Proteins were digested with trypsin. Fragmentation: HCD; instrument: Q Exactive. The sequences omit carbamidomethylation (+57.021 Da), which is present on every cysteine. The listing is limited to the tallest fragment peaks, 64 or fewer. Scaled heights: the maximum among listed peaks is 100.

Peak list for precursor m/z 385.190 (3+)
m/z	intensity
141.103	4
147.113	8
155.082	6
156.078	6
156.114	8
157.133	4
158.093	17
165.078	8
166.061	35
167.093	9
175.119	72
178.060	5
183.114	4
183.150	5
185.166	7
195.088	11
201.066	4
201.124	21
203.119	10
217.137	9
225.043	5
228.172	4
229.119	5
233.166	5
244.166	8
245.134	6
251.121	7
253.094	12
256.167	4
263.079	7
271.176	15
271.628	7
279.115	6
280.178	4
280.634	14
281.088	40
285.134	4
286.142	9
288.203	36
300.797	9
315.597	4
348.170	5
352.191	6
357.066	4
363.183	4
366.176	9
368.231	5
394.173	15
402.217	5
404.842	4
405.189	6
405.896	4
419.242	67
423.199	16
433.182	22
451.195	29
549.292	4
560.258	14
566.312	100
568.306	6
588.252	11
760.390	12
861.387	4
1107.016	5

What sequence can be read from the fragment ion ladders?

The neutral mass of the precursor (m/z 385.190, 3+) is 1152.548 Da.

Start at 19.018 (water plus a proton) and follow the y series from the C-terminus:
y1 175.119: +156.101 = R
y2 288.203: +113.084 = L/I
y3 419.242: +131.039 = M
y4 566.312: +147.070 = F
y6 760.390: +194.078 = perhaps G + H (order unknown)
What is left from the last y ion to MH+: 393.17 = a stretch of undetermined residues

Stepping through the b ions from the N-terminus, beginning from a proton (1.007):
b1 166.061: +165.054 = H with the terminal +27.99
b2 281.088: +115.027 = D
b3 394.173: +113.085 = L/I
b4 451.195: +57.022 = G
b5 588.252: +137.057 = H

The spectrum is assigned to (+27.99)-HDLGHFMLR, calculated mass 1152.550 Da. The steps do not tell L from I, so the letters chosen there are not shown by the ladders.

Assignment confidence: fairly confident
Fragment annotation: 158.093 = y1-NH3; 166.061 = b1; 167.093 = int(GH-CO); 175.119 = y1; 195.088 = int(GH); 201.124 = int(DL-CO); 217.137 = int(ML-CO); 229.119 = int(DL); 245.134 = int(ML); 251.121 = int(FM-CO); 253.094 = a2; 263.079 = b2-H2O; 271.176 = y2-NH3; 279.115 = int(FM); 281.088 = b2; 285.134 = int(HF); 286.142 = int(DLG); 288.203 = y2; 352.191 = y5++; 366.176 = a3; 394.173 = b3; 402.217 = y3-NH3; 419.242 = y3; 423.199 = a4; 433.182 = b4-H2O; 451.195 = b4; 549.292 = y4-NH3; 560.258 = a5; 566.312 = y4; 588.252 = b5; 760.390 = y6